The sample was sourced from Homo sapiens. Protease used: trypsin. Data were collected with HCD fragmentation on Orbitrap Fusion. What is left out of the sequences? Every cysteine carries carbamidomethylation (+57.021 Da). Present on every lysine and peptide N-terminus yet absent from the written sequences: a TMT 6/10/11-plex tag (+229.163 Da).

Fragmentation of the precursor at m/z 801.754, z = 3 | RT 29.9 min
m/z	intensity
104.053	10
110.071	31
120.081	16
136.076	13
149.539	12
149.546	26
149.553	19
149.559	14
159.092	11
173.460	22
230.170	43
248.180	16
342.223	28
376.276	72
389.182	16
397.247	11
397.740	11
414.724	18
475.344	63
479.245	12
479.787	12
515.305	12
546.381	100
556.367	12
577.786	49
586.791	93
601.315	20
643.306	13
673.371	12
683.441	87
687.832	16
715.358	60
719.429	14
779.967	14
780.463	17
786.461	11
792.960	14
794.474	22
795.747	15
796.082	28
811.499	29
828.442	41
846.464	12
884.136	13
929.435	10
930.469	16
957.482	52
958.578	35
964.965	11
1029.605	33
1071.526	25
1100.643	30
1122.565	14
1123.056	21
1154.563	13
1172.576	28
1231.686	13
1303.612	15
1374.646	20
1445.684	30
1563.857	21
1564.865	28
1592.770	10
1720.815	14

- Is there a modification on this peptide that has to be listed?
  Negative.

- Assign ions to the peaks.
  376.276 is y1 +K | 475.344 is y2 +V | 546.381 is y3 +A | 683.441 is y4 +H | 342.223 is y4++ | 811.499 is y5 +Q | 479.787 is y6++ +F | 1029.605 is y7 +A | 515.305 is y7++ | 1100.643 is y8 +A | 1231.686 is y9 +M | 601.315 is b5 | 715.358 is b6 +N | 828.442 is b7 +L | 957.482 is b8 +E | 1071.526 is b9 +N | 1172.576 is b10 +T | 1303.612 is b11 +M | 1374.646 is b12 +A | 1445.684 is b13 +A | 1592.770 is b14 +F | 1720.815 is b15 +Q | 929.435 is b16++ +H | 964.965 is b17++ +A | 794.474 is y5-NH3 | 397.740 is y5-NH3++ | 1154.563 is b10-H2O | 795.747 is p-H2O+++ | 796.082 is p-NH3+++ | 104.053 is immonium M | 110.071 is immonium H | 120.081 is immonium F | 230.170 is cleaved tag

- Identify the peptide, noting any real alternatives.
  GGAGENLENTMAAFQHAVK
Reliability: secure

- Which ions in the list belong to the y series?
  y1, y2, y3, y4, y5, y6, y7, y8 and y9.